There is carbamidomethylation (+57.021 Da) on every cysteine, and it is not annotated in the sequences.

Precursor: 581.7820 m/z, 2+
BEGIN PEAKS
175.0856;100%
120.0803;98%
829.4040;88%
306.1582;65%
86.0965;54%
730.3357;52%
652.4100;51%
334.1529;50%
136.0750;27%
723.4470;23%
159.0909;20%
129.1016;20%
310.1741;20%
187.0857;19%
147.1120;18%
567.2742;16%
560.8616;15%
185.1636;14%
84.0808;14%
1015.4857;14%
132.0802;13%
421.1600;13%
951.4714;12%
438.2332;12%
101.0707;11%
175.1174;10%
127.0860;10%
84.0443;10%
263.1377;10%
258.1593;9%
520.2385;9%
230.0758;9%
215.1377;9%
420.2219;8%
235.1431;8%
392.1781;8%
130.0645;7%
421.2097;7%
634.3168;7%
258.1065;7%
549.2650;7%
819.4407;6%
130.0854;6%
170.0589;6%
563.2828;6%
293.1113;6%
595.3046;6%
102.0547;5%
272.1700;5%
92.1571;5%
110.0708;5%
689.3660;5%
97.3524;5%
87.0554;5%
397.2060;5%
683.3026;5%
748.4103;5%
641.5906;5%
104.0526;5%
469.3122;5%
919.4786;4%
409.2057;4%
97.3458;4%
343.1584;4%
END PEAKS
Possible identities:
  FWVYEQYK, very strong, 99%
Calculated monoisotopic mass: 1161.5495 Da; Mass error: -0.0 ppm; Intensity explained: 56%; Backbone bonds with an ion: 7 of 7; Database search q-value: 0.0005; Stretches of unproven order: none
Annotation: Imm-E-H2O 84.04 | Imm-K-NH3 84.08 | Imm-Q 101.07 | Imm-E 102.05 | Imm-F 120.08 | y1-H2O 129.10 | y1-NH3 130.09 | Imm-Y 136.08 | y1 147.11 | Imm-W 159.09 | VY-CO internal 235.14 | EQ internal 258.11 | VY internal 263.14 | YE internal 293.11 | a2 306.16 | y2 310.17 | b2 334.15 | VYE internal 392.18 | y3-H2O 420.22 | y3-NH3 421.21 | y3 438.23 | VYEQ internal 520.24 | y4-H2O 549.27 | y4 567.27 | y5 730.34 | y6 829.40 | y7 1015.49

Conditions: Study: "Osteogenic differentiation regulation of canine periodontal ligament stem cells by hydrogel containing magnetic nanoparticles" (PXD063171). Source organism: Canis lupus lupus. The sample: material: periodontal ligament stem cells. Protein digestion was performed with trypsin. MS/MS acquired on Q Exactive.